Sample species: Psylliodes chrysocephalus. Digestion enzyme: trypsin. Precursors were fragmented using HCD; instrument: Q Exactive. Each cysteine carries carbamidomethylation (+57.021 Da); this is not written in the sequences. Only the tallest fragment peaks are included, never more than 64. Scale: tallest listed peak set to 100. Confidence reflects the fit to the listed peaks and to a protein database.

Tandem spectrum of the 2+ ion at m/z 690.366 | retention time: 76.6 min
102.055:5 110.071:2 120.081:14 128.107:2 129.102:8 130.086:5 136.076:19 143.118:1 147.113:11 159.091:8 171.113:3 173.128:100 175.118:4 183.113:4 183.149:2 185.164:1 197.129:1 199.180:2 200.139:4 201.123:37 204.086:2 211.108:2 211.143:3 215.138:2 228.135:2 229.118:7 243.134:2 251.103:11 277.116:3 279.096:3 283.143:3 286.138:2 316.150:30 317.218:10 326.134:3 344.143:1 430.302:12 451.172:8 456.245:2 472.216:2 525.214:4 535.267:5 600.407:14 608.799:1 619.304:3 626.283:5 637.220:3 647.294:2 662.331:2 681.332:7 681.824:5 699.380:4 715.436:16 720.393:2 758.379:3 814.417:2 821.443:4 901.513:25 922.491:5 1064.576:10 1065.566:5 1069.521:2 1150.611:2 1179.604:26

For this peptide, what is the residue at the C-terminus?
K, lysine.

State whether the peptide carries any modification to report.
Modified: yes (deamidation on N6).

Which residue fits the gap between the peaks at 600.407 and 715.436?
Difference 115.029, in line with asparagine (N) with deamidation (residue mass 115.027).

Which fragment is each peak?
y1 (147.11); y3 (317.22); y4 (430.30); y6 (600.41); y7 (715.44); y8 (901.51); y9 (1064.58); y10 (1179.60); b2 (201.12); b3 (316.15); y1-H2O (129.10); y1-NH3 (130.09); b2-H2O (183.11); a2 (173.13); internal GI-CO (143.12); internal GI (171.11); internal ID (229.12); internal DY-CO (251.10); internal DY (279.10); internal N(+0.98)GI (286.14); internal WN(+0.98)GI (472.22); imm Y (136.08); imm W (159.09)

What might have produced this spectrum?
- SIDYWN(+0.98)GILGLK	99%

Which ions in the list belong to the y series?
y1, y3, y4, y6, y7, y8, y9 and y10.

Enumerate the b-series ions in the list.
b2 and b3.

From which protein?
VOC domain-containing protein (PSYICH_LOCUS11463, A0A9P0D3L7), residues 151 to 162.

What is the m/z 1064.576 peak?
m/z 1064.576 is y9: the last 9 residues (YWNGILGLK), charge 1+.